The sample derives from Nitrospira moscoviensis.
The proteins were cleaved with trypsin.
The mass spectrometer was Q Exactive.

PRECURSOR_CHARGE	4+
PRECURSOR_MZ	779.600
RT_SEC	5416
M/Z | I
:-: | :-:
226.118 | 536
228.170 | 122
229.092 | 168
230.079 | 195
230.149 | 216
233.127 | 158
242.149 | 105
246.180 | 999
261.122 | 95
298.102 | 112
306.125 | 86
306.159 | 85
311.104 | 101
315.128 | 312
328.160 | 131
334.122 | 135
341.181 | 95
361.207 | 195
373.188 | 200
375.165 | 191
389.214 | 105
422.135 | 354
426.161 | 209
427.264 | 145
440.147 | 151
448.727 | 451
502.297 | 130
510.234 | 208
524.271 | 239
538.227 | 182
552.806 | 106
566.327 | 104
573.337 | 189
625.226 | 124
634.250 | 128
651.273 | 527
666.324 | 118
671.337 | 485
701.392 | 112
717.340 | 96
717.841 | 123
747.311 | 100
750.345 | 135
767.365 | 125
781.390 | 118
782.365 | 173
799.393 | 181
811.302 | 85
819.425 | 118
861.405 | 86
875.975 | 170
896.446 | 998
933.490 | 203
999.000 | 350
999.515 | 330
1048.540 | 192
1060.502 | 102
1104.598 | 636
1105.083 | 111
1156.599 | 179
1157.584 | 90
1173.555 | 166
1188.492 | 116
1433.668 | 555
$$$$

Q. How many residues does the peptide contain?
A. Its length is 25 residues.

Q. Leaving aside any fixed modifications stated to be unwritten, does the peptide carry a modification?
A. Yes, the peptide has oxidation on M5.

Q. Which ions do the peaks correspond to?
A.
* 246.180 = y2
* 361.207 = y3
* 524.271 = y4
* 671.337 = y5
* 799.393 = y6
* 896.446 = y7
* 448.727 = y7++
* 1173.555 = y10
* 1433.668 = y12
* 717.340 = y12++
* 781.390 = y13++
* 315.128 = b3
* 625.226 = b5
* 811.302 = b6
* 228.170 = y2-H2O
* 782.365 = y6-NH3
* 298.102 = b3-NH3
* 747.311 = b6-CH4SO
* 328.160 = int NNV
* 373.188 = int PQF
* 375.165 = int PYGG
* 422.135 = int EYM[+15.9949]-H2O
* 426.161 = int FYD
* 440.147 = int EYM[+15.9949]
* 538.227 = int PYGGY
* 651.273 = int PQFYD
* 750.345 = int PQFYDV
* 717.841 = y12++ M+1

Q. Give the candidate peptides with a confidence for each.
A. GQEYM[+15.9949]WWNNVETKPYGGYPQFYDVK (99%)
Apparently also in the isolation window: QLVKPGSPVLVMDLLRPDSPEAAQAIVDR, charge 4, m/z 779.43; its peaks: b2 242.149, y3 389.214, y4 502.297, y5 573.337, y6 701.392